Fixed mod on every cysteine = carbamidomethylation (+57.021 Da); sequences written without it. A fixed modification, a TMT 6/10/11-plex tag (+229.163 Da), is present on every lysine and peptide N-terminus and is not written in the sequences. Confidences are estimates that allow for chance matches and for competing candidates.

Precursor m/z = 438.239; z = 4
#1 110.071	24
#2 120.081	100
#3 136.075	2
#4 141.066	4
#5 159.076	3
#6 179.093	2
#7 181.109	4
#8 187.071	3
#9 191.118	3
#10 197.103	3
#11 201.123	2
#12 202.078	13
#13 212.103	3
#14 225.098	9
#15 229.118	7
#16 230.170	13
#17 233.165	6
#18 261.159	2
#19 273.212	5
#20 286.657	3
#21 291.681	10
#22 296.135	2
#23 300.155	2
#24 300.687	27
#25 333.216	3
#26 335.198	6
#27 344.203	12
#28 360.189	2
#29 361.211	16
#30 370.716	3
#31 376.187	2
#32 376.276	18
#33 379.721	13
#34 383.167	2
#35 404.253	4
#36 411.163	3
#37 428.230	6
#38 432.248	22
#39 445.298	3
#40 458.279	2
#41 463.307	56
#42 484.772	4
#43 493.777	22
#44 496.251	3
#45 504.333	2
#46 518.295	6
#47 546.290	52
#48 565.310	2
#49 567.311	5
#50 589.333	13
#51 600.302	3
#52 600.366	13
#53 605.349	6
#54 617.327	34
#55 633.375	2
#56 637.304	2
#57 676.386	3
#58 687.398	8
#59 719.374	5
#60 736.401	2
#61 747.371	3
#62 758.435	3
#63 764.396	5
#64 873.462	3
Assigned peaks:
376.276,y1
463.307,y2
600.366,y3
300.687,y3 2+
687.398,y4
344.203,y4 2+
758.435,y5
379.721,y5 2+
873.462,y6
493.777,y7 2+
567.311,y8 2+
361.211,b1
432.248,b2
546.290,b3
617.327,b4
764.396,b5
445.298,y2-H2O
291.681,y3-H2O 2+
335.198,y4-H2O 2+
370.716,y5-H2O 2+
428.230,y6-H2O 2+
484.772,y7-H2O 2+
600.302,b4-NH3
747.371,b5-NH3
333.216,a1
404.253,a2
518.295,a3
589.333,a4
736.401,a5
141.066,internal AS-H2O
159.076,internal AS
187.071,internal DA
197.103,internal SH-CO
201.123,internal LD-CO
225.098,internal SH
229.118,internal LD
233.165,internal FL-CO
261.159,internal FL
296.135,internal ASH
300.155,internal LDA
376.187,internal FLD
383.167,internal ASHS
411.163,internal DASH
110.071,Imm-H
120.081,Imm-F
230.170,cleaved tag
Match: MANAFLDASHSK
Probability correct: 99%
Formula: C71[13C]8H126N18[15N]2O22S | Calculated monoisotopic mass: 1748.9285 Da | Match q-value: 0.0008 | Order not fixed by the main ion series: none

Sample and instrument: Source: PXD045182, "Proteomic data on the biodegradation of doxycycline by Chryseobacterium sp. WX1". Derived from Chryseobacterium sp. P567. Recorded for this sample: strain: WX1; material: cells; time: 24 h; medium: doxycycline degradation medium. Enzymatic digestion was performed using trypsin. The peptide ions were fragmented by HCD; the mass spectrometer was Orbitrap Exploris 480.